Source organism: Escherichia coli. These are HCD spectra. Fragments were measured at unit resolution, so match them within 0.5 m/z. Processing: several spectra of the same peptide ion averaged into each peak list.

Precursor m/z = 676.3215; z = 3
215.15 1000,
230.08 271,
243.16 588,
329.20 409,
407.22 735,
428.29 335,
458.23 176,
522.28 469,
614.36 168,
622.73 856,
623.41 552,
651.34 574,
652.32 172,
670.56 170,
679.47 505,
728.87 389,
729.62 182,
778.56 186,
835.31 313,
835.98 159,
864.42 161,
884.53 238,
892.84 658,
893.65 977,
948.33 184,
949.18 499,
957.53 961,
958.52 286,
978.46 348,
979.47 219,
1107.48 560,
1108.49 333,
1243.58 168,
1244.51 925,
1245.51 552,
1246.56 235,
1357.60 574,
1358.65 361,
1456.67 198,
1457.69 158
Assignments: 407.22 y(3); 522.28 y(4); 651.34 y(5); 864.42 y(7); 978.46 y(8); 1107.48 y(9); 1244.51 y(10); 622.73 y(10) 2+; 1357.60 y(11); 679.47 y(11) 2+; 1456.67 y(12); 728.87 y(12) 2+; 778.56 y(13) 2+; 835.31 y(14) 2+; 892.84 y(15) 2+; 957.53 y(16) 2+; 243.16 b(2); 215.15 a(2); 979.47 y(8) 13C; 1108.49 y(9) 13C; 1245.51 y(10) 13C; 1358.65 y(11) 13C; 1457.69 y(12) 13C
ID: IEDNVVIHENNVEN(+0.98)MTR - 99%
Theoretical neutral mass: 2025.9426 Da; Cleavages seen: 13 of 16; Protein: Xaa-Pro dipeptidase (pepQ, P21165); Species: Escherichia coli; Order taken from the database: N11-V12, M15-R17